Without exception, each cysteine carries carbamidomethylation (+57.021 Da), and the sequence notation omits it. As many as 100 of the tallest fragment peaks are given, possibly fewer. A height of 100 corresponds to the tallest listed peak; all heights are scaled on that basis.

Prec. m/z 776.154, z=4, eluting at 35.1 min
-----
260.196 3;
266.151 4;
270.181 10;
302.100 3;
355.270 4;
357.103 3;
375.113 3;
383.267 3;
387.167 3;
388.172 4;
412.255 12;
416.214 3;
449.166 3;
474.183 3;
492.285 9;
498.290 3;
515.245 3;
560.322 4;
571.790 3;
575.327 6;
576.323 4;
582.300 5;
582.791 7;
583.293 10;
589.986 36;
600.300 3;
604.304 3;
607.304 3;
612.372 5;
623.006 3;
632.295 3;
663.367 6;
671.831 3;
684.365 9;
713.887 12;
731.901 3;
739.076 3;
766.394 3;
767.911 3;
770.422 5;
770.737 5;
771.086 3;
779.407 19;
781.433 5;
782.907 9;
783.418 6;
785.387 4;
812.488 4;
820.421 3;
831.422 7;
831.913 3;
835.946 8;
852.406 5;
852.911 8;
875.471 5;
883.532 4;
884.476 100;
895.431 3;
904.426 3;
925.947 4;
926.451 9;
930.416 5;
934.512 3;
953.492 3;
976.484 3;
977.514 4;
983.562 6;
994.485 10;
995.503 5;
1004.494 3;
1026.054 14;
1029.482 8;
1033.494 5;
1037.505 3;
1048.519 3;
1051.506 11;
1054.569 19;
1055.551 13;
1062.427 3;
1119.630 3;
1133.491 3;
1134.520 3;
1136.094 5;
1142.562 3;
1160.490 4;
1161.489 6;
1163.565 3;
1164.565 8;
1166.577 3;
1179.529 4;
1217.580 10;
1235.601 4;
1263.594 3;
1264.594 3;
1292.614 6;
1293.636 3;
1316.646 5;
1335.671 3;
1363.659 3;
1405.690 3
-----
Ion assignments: 270.181 b3+, 302.100 int. DAD, 355.270 a4+, 383.267 b4+, 416.214 y4+, 449.166 int. DADF, 492.285 y9++, 498.290 b5+, 589.986 y17+++, 623.006 y18+++, 663.367 y13++, 684.365 b7+, 713.887 y14++, 779.407 y15++, 831.422 b8+, 835.946 y16++, 875.471 y17-H2O++, 884.476 y17++, 976.484 b9-H2O+, 977.514 y19++, 983.562 y9+, 994.485 b9+, 1026.054 y20++, 1033.494 b10-H2O+, 1051.506 b10+, 1054.569 y21++, 1136.094 y22++, 1217.580 b12-H2O+, 1235.601 b12+, 1293.636 y25-H2O++, 1316.646 b13-H2O+
Plausible peptides:
#1 VGLLDADFYGPSVPLMTGLGDKRPVSPDGK 99%
Calculated monoisotopic mass: 3100.5903 Da | Share of listed intensity explained: 53% | Bond coverage: 16 of 29 | Protein: Iron-sulfur cluster carrier protein (MXAN_3803, Q1D5T8) | Location: 131-160 | Protein's organism: Myxococcus xanthus | Precursor neutral mass: 3100.587 Da

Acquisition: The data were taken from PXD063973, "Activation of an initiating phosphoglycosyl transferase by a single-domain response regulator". The sample material stems from Myxococcus xanthus DK 1622. Conditions of this sample: strain: DK1622 background; material: cells. The proteins underwent trypsin digestion. Fragmentation was carried out by HCD, with Orbitrap Exploris 480 as the instrument.